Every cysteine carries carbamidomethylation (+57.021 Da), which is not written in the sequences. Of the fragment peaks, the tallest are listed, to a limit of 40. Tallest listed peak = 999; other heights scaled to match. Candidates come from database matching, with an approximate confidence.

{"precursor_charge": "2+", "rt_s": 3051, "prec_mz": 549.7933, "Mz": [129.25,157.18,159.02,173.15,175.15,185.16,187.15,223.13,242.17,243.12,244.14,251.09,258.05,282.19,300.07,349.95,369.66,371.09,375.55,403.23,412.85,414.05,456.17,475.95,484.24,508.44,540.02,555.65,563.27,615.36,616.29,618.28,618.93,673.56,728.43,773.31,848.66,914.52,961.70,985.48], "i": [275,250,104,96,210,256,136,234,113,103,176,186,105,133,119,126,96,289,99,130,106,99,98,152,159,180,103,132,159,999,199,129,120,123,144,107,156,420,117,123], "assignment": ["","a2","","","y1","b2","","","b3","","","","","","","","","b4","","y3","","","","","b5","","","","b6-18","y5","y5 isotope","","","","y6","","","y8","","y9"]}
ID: IAGEIPDLDR [confident]
Mods: none | Theoretical neutral mass: 1097.5717 Da | Error: +0.3 ppm | Explained intensity: 49% | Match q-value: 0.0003 | Residues whose order the peaks leave open: P6-D7, L8-D9

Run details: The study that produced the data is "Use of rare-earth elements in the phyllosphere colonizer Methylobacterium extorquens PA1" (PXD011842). Species: Methylorubrum extorquens PA1. Recorded for this sample: strain: PA1; material: bacterial cells. The enzyme used for digestion was trypsin. The spectra come from Orbitrap Fusion, and fragmentation was by HCD. MS2 resolution: low (0.5 m/z tolerance).